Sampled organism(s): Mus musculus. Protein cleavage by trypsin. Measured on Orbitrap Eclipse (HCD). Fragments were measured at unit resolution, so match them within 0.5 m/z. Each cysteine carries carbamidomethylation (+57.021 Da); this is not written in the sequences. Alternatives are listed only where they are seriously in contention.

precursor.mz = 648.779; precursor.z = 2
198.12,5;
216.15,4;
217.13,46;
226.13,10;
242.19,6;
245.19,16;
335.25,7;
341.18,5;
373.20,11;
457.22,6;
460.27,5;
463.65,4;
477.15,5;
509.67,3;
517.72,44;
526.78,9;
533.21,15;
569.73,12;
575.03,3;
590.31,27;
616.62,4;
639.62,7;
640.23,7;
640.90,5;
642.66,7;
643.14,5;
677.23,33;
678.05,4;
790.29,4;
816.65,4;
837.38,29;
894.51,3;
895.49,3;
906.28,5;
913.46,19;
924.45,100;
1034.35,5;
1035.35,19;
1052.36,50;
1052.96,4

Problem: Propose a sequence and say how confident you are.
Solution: {"MLQSCSGPTCR": "confident"}

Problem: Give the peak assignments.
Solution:
217.13 → a2
245.19 → b2
335.25 → y2
373.20 → b3
460.27 → b4
517.72 → y9-18^2+
526.78 → y9^2+
533.21 → y4
590.31 → y5
677.23 → y6
678.05 → y6 isotope
837.38 → y7
924.45 → y8
1035.35 → y9-17
1052.36 → y9

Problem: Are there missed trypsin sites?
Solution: Zero.